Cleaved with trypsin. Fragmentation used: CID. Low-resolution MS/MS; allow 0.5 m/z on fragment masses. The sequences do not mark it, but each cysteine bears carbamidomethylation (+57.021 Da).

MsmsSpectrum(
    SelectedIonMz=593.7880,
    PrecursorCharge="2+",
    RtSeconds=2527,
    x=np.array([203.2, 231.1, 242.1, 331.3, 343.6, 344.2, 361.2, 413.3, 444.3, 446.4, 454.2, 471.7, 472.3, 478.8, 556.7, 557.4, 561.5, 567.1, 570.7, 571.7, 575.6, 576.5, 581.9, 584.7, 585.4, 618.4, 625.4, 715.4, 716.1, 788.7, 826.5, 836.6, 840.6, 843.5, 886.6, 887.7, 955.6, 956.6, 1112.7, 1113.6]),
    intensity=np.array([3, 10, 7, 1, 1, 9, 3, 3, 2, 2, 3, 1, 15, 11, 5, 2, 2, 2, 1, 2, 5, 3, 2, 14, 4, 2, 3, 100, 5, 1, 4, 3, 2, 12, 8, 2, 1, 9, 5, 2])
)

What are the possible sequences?
TEIQPGDDVGR
P(correct): 99%

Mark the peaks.
715.4 is y7+; 472.3 is b4+; 584.7 is p-H2O++; 843.5 is y8+; 478.8 is y9++; 231.1 is b2+; 344.2 is b3+; 956.6 is y9+; 826.5 is y8-NH3+; 454.2 is b4-H2O+; 413.3 is y8-H2O++; 203.2 is a2+; 618.4 is y6+; 955.6 is b9+; 331.3 is y3+

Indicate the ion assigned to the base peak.
Peak m/z 715.4 -> y7+: the last 7 residues (PGDDVGR), charge 1+.